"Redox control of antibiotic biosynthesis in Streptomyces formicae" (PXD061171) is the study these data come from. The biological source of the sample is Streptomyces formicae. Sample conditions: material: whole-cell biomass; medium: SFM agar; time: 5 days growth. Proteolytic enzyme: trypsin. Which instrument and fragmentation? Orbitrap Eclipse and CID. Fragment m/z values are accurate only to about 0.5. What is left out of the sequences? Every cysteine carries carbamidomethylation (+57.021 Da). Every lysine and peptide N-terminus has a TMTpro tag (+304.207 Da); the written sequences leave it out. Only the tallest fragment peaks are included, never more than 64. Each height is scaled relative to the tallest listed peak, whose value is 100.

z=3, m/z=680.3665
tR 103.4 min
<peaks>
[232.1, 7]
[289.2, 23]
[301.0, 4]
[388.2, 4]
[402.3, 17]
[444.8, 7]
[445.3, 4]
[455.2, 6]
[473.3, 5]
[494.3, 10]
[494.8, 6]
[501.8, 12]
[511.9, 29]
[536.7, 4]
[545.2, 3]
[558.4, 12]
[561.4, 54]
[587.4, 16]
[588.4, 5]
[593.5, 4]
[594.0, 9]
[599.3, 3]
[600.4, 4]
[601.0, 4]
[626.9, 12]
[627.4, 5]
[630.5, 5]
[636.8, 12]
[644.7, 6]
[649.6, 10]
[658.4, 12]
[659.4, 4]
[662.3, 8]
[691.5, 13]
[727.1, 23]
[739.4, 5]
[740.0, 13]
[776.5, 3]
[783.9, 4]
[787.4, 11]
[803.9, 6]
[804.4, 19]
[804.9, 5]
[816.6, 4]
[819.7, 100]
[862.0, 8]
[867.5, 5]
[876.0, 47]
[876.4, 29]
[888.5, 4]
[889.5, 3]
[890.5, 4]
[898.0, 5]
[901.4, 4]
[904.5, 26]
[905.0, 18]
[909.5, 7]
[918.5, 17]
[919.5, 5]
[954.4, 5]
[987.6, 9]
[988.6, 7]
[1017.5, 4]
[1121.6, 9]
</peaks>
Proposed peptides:
  FATAVDLVMEANAIGGR (0.90)
Mods: only the fixed ones
Formula: C83[13C]7H148N22[15N]2O27S
Monoisotopic mass: 2038.0842 Da
Error: -3.2 ppm
Matched intensity: 60%
Backbone bonds with an ion: 10 of 16
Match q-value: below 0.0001
Protein: Argininosuccinate synthase (argG, A0A291QN92)
Residues: 254-270
Order not fixed by the main ion series: F1-D6, G16-R17
Annotated peaks:
<peaks>
[232.1, 7] [y2]
[289.2, 23] [y3]
[301.0, 4] [n/a]
[388.2, 4] [n/a]
[402.3, 17] [y4]
[444.8, 7] [n/a]
[445.3, 4] [n/a]
[455.2, 6] [n/a]
[473.3, 5] [y5]
[494.3, 10] [n/a]
[494.8, 6] [n/a]
[501.8, 12] [n/a]
[511.9, 29] [b7²⁺]
[536.7, 4] [n/a]
[545.2, 3] [n/a]
[558.4, 12] [n/a]
[561.4, 54] [b8²⁺]
[587.4, 16] [y6]
[588.4, 5] [y6 iso1]
[593.5, 4] [n/a]
[594.0, 9] [n/a]
[599.3, 3] [n/a]
[600.4, 4] [n/a]
[601.0, 4] [n/a]
[626.9, 12] [b9²⁺]
[627.4, 5] [n/a]
[630.5, 5] [n/a]
[636.8, 12] [n/a]
[644.7, 6] [n/a]
[649.6, 10] [n/a]
[658.4, 12] [y7]
[659.4, 4] [y7 iso1]
[662.3, 8] [n/a]
[691.5, 13] [b10²⁺]
[727.1, 23] [b11²⁺]
[739.4, 5] [n/a]
[740.0, 13] [n/a]
[776.5, 3] [b5-H2O]
[783.9, 4] [n/a]
[787.4, 11] [y8]
[803.9, 6] [n/a]
[804.4, 19] [n/a]
[804.9, 5] [n/a]
[816.6, 4] [n/a]
[819.7, 100] [b13²⁺]
[862.0, 8] [n/a]
[867.5, 5] [n/a]
[876.0, 47] [b14²⁺]
[876.4, 29] [n/a]
[888.5, 4] [n/a]
[889.5, 3] [n/a]
[890.5, 4] [n/a]
[898.0, 5] [n/a]
[901.4, 4] [y9-NH3]
[904.5, 26] [b15²⁺]
[905.0, 18] [n/a]
[909.5, 7] [b6]
[918.5, 17] [y9]
[919.5, 5] [y9 iso1]
[954.4, 5] [n/a]
[987.6, 9] [n/a]
[988.6, 7] [n/a]
[1017.5, 4] [y10]
[1121.6, 9] [b8]
</peaks>